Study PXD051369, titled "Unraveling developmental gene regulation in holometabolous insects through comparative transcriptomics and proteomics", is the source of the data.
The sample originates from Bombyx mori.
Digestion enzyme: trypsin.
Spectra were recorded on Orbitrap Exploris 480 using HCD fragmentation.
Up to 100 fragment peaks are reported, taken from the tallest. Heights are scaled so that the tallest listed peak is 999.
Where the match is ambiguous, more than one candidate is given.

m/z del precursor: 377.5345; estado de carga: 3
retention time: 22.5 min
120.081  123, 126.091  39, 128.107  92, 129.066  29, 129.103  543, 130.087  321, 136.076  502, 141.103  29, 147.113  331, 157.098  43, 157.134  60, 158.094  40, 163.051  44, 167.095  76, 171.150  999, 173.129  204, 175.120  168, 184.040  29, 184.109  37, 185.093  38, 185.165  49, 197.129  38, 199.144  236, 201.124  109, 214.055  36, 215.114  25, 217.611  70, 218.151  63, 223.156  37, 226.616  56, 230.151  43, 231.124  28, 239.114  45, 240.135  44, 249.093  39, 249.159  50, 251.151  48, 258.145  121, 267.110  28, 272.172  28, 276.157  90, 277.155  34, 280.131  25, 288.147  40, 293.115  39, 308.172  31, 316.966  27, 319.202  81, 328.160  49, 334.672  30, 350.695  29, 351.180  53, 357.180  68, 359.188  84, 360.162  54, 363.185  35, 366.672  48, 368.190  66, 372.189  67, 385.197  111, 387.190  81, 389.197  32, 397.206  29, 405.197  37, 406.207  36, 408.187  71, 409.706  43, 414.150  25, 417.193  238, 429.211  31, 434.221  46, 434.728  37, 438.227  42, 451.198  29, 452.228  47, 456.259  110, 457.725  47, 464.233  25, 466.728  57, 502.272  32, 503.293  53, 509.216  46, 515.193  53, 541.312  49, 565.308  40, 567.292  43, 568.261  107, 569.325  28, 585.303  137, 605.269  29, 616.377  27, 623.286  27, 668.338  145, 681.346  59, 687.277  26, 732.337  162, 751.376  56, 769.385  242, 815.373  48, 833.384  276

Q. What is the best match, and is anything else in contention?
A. VVVTM(ox)EHTAK
Assignment confidence: 99%

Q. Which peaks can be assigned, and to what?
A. 129.103 y1-H2O, 130.087 y1-NH3, 147.113 y1, 171.150 a2, 199.144 b2, 201.124 y2-NH3, 218.151 y2, 319.202 y3, 334.672 y6-CH4SO++, 366.672 y6++, 385.197 y7-CH4SO++, 408.187 y7-H2O++, 417.193 y7++, 434.728 y8-CH4SO++, 456.259 y4, 457.725 y8-H2O++, 466.728 y8++, 515.193 TM(ox)EH internal, 567.292 y5-H2O, 585.303 y5, 668.338 y6-CH4SO, 732.337 y6, 769.385 y7-CH4SO, 815.373 y7-H2O, 833.384 y7